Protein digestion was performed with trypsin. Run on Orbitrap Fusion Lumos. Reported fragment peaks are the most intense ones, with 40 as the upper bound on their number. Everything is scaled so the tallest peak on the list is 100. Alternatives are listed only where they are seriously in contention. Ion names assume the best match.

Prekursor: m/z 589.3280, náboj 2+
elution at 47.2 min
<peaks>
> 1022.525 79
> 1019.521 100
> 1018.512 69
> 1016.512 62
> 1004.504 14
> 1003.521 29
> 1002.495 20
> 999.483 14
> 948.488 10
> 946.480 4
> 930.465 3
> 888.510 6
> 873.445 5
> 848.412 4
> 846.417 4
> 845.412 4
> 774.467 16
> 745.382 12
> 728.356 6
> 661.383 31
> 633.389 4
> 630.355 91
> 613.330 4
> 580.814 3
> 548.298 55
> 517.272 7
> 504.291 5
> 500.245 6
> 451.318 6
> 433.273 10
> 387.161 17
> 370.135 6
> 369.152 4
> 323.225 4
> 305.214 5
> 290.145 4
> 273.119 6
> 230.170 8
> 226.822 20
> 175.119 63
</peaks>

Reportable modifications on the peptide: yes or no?
Yes. Reportable: a TMTpro tag on the N-terminus.

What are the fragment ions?
175.119 is y1 | 290.145 is y2 | 517.272 is y4 | 630.355 is y5 | 745.382 is y6 | 433.273 is b1 | 548.298 is b2 | 661.383 is b3 | 774.467 is b4 | 888.510 is b5 | 273.119 is y2-NH3 | 387.161 is y3-NH3 | 500.245 is y4-NH3 | 613.330 is y5-NH3 | 728.356 is y6-NH3 | 633.389 is a3 | 580.814 is parent-NH3 2+ | 305.214 is whole tag

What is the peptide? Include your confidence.
[+304.2071]-QDLLNDR
Confidence in the match: 99%
Close rivals: nothing close

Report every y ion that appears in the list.
y1, y2, y4, y5 and y6.

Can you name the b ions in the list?
b1, b2, b3, b4 and b5.

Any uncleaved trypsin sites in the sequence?
No missed sites.